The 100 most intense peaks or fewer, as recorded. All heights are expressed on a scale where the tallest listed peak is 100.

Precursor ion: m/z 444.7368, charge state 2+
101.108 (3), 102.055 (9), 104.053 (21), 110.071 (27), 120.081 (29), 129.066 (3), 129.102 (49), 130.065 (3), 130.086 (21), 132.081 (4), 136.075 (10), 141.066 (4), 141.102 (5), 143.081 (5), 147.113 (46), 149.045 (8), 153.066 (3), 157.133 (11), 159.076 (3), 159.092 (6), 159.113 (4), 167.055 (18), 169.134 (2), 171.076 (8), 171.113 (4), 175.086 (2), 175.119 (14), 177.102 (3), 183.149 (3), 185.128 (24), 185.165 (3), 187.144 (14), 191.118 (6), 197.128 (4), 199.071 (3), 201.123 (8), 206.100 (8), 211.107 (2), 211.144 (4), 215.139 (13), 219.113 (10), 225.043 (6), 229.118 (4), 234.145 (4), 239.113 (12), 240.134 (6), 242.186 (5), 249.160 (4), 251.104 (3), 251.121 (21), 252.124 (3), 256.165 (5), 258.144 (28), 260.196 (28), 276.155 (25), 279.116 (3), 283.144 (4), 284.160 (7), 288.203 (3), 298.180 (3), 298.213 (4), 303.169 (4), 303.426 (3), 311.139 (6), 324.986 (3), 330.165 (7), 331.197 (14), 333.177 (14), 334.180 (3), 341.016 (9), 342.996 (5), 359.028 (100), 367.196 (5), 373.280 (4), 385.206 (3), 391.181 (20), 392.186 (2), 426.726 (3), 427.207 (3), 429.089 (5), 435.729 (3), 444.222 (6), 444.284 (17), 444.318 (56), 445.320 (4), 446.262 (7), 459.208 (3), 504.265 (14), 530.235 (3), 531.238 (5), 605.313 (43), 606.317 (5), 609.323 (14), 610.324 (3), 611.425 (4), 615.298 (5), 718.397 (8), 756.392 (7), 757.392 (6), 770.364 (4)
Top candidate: [Formyl]-AALTIDEK
Est. probability: 0.90
Molecular formula: C38H65N9O15
Observed mass: 887.459 Da
Order taken from the database: A1-A2
Marked peaks: 147.113 (y1), 276.155 (y2), 391.181 (y3), 504.265 (y4), 605.313 (y5), 718.397 (y6), 171.076 (b2), 284.160 (b3), 385.206 (b4), 129.102 (y1-H2O), 130.086 (y1-NH3), 258.144 (y2-H2O), 153.066 (b2-H2O), 367.196 (b4-H2O), 143.081 (a2), 256.165 (a3), 435.729 (parent-H2O++), 330.165 (internal TID), 459.208 (internal TIDE), 101.108 (immonium K), 102.055 (immonium E), 392.186 (y3 isotope), 606.317 (y5 isotope)

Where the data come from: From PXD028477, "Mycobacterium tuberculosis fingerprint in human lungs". The study's record names Homo sapiens and Mycobacterium tuberculosis H37Rv. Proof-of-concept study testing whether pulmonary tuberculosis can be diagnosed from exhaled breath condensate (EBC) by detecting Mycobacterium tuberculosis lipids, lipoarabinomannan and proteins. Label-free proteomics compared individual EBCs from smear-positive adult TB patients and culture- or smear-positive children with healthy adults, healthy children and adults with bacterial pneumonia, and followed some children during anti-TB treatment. Sample conditions: material: exhaled breath condensate; extract: total protein, trypsin digest. Proteolysis was carried out with trypsin. The instrument in this experiment was Q Exactive HF-X.